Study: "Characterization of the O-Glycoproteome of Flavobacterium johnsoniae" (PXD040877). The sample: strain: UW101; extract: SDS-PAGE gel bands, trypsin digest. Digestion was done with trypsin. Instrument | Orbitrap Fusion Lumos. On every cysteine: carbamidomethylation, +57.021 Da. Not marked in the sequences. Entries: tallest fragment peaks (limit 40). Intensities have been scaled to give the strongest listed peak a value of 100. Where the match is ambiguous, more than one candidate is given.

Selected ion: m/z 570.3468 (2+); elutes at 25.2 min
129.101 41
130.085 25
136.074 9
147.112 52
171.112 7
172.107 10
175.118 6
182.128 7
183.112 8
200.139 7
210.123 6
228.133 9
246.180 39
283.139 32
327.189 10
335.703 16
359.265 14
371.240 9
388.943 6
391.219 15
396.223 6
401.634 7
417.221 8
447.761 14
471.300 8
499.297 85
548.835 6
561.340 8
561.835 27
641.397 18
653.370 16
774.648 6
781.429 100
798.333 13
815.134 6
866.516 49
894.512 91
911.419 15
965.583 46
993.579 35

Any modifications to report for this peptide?
No, none.

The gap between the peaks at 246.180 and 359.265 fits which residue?
The residue matching the gap of 113.085 is leucine or isoleucine (L/I), residue mass 113.084.

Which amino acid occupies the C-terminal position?
Lysine (K)

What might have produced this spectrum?
RTLQPGQLVK (99%)

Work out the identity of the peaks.
m/z 129.101: y1-18
m/z 130.085: y1-17
m/z 147.112: y1
m/z 246.180: y2
m/z 283.139: internal QPG
m/z 327.189: b6^2
m/z 359.265: y3
m/z 371.240: b3
m/z 391.219: b7^2
m/z 396.223: internal LQPG
m/z 447.761: b8^2
m/z 471.300: a4
m/z 499.297: b4
m/z 561.340: p-18^2
m/z 561.835: p-17^2
m/z 641.397: y6
m/z 653.370: b6
m/z 781.429: b7
m/z 866.516: a8
m/z 894.512: b8
m/z 965.583: y9-18
m/z 993.579: b9

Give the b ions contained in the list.
b3, b4, b6, b7, b8 and b9.

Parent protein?
Secretion protein HlyD family protein (Fjoh_1354, A5FK85), residues 233 to 242.

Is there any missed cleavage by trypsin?
Yes, 1: after R1.

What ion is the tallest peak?
Identity of m/z 781.429: b7 - the first 7 residues (RTLQPGQ), charge 1+.